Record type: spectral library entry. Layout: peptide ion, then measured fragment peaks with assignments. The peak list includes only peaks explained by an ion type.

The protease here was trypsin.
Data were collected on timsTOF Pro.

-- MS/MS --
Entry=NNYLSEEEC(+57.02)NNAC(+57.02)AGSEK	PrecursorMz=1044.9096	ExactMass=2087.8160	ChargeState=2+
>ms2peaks
m/z 2088.814 intensité 999 precursor
m/z 392.154 intensité 144 b3
m/z 505.235 intensité 110 b4
m/z 722.308 intensité 49 y7
m/z 491.245 intensité 46 y5
m/z 1584.569 intensité 44 y14
m/z 420.209 intensité 38 y4
m/z 375.127 intensité 27 b3-NH3
m/z 592.266 intensité 24 b5
m/z 1110.428 intensité 24 y10
m/z 950.395 intensité 21 y9
m/z 833.330 intensité 19 b7-NH3
m/z 850.349 intensité 18 b7
m/z 703.300 intensité 16 b6-H2O
m/z 1480.532 intensité 16 y13-NH3
m/z 364.161 intensité 14 a3
m/z 962.352 intensité 14 b8-NH3
m/z 1697.698 intensité 13 y15
m/z 836.350 intensité 13 y8
m/z 932.376 intensité 13 y9-H2O
Confidence: secure, 99%